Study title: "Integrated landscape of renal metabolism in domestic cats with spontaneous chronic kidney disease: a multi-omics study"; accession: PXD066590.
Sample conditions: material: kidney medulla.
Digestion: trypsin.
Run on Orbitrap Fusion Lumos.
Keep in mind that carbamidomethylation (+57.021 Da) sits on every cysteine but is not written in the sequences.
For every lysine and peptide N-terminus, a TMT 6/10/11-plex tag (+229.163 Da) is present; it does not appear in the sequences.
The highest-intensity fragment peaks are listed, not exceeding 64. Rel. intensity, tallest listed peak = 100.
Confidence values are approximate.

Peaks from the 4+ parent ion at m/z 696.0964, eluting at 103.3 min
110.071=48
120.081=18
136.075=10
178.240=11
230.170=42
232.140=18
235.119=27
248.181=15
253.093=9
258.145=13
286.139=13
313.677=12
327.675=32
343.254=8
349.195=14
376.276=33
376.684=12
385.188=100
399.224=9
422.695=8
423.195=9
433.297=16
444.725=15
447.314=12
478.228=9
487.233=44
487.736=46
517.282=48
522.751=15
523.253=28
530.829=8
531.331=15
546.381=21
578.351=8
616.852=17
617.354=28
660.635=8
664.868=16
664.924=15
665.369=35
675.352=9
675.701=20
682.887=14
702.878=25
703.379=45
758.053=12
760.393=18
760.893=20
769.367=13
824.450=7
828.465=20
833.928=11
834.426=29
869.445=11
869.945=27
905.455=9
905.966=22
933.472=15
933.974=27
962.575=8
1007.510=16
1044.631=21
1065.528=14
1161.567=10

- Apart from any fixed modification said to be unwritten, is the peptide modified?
  None.

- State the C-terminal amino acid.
  The residue is lysine (K).

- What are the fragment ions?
  - y1 +K, 376.276
- y2 +G, 433.297
- y3 +L, 546.381
- y7++, 530.829
- y9++ +GD, 616.852
- y11++ +GD, 702.878
- y12++ +D, 760.393
- y13++ +F, 833.928
- y14++ +A, 869.445
- y16++ +GA, 933.472
- b3 +TGE, 517.282
- b4++ +H, 327.675
- b5 +D, 769.367
- b5++, 385.188
- b7++ +FG, 487.233
- b8++ +A, 522.751
- b7-H2O++, 478.228
- int(HD), 253.093
- Imm-H, 110.071
- Imm-F, 120.081
- cleaved tag, 230.170
- b7++ isotope, 487.736
- y12++ isotope, 760.893
- y16++ isotope, 933.974

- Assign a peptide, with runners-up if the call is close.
  #1 TGEHDFGAAFDGDGDRNMILGK - 99%

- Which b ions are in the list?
  b3, b4, b5, b7 and b8.

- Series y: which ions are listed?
  y1, y2, y3, y7, y9, y11, y12, y13, y14 and y16.

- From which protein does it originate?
  Phosphoglucomutase 1 (PGM1, A0ABI7YEA0), residues 296 to 317.